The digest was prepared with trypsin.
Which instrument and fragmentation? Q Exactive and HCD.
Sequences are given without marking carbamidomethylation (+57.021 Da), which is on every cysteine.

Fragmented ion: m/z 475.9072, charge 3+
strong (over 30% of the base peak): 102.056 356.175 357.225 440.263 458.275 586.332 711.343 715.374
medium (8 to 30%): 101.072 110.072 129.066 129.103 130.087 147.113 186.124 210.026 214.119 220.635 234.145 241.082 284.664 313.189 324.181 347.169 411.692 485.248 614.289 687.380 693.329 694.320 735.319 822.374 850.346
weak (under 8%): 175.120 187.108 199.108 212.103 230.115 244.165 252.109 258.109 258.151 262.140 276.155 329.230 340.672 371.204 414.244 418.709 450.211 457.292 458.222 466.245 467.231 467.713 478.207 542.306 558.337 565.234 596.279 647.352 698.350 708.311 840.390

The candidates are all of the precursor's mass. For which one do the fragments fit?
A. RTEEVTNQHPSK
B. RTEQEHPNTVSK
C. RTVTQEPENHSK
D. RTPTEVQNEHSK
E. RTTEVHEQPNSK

RTVTQEPENHSK, choice C.

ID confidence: confident, 99%
Marked peaks:
147.11,y1+
234.15,y2+
371.20,y3+
485.25,y4+
614.29,y5+
711.34,y6+
356.18,y6++
840.39,y7+
357.23,b3+
458.28,b4+
586.33,b5+
715.37,b6+
129.10,y1-H2O+
130.09,y1-NH3+
596.28,y5-H2O+
693.33,y6-H2O+
694.32,y6-NH3+
347.17,y6-H2O++
822.37,y7-H2O+
411.69,y7-H2O++
440.26,b4-H2O+
220.64,b4-H2O++
284.66,b5-H2O++
698.35,b6-NH3+
329.23,a3+
558.34,a5+
687.38,a6+
212.10,internal TQ-H2O
230.12,internal TQ
252.11,internal NH
258.11,internal QE
458.22,internal VTQE
478.21,internal PENH
565.23,internal PENHS
101.07,immonium Q
102.06,immonium E
110.07,immonium H